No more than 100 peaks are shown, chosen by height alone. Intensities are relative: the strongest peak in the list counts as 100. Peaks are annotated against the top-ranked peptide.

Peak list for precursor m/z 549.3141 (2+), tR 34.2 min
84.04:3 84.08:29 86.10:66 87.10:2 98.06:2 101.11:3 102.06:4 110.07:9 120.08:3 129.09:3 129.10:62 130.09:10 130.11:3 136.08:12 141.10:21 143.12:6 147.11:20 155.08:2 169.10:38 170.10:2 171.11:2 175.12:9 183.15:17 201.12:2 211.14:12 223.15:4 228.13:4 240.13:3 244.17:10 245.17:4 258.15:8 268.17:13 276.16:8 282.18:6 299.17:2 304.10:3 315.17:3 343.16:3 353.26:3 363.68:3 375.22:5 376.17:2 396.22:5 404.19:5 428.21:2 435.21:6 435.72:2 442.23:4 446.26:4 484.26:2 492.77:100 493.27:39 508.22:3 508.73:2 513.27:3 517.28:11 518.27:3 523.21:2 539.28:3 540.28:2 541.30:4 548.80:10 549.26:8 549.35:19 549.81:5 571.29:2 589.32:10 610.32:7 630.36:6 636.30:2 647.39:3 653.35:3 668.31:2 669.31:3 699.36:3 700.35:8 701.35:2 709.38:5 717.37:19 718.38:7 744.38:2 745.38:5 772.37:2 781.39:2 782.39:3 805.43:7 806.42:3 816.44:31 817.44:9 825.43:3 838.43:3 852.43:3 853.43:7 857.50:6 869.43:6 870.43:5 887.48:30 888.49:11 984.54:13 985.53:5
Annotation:
y1: 147.11
y2: 276.16
y3: 375.22
y4: 446.26
y5: 589.32
y6: 717.37
y7: 816.44
y8: 887.48
y9: 984.54
y9++: 492.77
b2: 211.14
b3: 282.18
y1-H2O: 129.10
y1-NH3: 130.09
y2-H2O: 258.15
y6-H2O: 699.36
y6-NH3: 700.35
y9-NH3++: 484.26
a2: 183.15
int(PA-CO): 141.10
int(AV-CO): 143.12
int(PA): 169.10
int(AV): 171.11
int(VQ): 228.13
int(PAV): 268.17
int(AVQ): 299.17
int(QE[Methyl]A): 343.16
int(PAVQ): 396.22
int(AVQE[Methyl]): 442.23
int(PAVQE[Methyl]): 539.28
int(PAVQE[Methyl]A): 610.32
imm. E-H2O: 84.04
imm. K-NH3: 84.08
imm. L/I: 86.10
imm. K: 101.11
imm. E: 102.06
imm. L/I M+1: 87.10
y1-H2O M+1: 130.11
int(PA) M+1: 170.10
y9++ M+1: 493.27
int(PAVQE[Methyl]) M+1: 540.28
y6-NH3 M+1: 701.35
y6 M+1: 718.38
y7 M+1: 817.44
y8 M+1: 888.49
y9 M+1: 985.53
Top candidate: IPAVQE[Methyl]AVEK (0.90)
PTMs: methylation on E6
Molecular formula: C49H84N12O16
Calculated mass: 1096.6128 Da
Backbone bonds with an ion: 9 of 9
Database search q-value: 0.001
Measured neutral mass: 1096.614 Da
Residues whose order the peaks leave open: none

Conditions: The sample originates from Maribacter sp. MAR_2009_72. Peptides were generated by digestion with trypsin. Instrument and fragmentation method: Q Exactive HF, HCD.